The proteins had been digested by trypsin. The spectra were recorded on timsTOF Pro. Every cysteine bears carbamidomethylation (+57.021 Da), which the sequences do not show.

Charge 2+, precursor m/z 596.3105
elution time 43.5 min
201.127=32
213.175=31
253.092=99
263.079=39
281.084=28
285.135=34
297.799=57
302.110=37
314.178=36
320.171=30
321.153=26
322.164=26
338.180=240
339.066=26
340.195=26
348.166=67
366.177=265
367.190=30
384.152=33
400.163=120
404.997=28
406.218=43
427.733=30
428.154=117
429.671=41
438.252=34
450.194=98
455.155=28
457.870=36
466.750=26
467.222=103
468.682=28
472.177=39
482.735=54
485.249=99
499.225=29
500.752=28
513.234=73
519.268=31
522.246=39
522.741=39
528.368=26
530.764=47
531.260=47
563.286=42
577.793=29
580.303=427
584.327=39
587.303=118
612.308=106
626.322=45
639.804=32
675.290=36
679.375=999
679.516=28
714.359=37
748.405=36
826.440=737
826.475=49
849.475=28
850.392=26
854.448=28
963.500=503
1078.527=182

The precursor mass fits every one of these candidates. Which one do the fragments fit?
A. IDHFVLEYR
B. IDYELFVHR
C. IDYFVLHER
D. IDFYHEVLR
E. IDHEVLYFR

Candidate A.

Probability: 99%
Assigned peaks:
| m/z | ion |
|---|---|
| 253.09 | DH internal |
| 285.14 | HF internal |
| 320.17 | y_2-H2O |
| 321.15 | y_2-NH3 |
| 338.18 | y_2 |
| 340.20 | y_5^2+ |
| 348.17 | b_3-H2O |
| 366.18 | b_3 |
| 400.16 | DHF internal |
| 450.19 | y_3-NH3 |
| 467.22 | y_3 |
| 499.23 | DHFV internal |
| 530.76 | y_8-H2O^2+ |
| 531.26 | y_8-NH3^2+ |
| 563.29 | y_4-NH3 |
| 580.30 | y_4 |
| 587.30 | p-H2O^2+ |
| 612.31 | b_5 |
| 679.38 | y_5 |
| 826.44 | y_6 |
| 854.45 | b_7 |
| 963.50 | y_7 |
| 1078.53 | y_8 |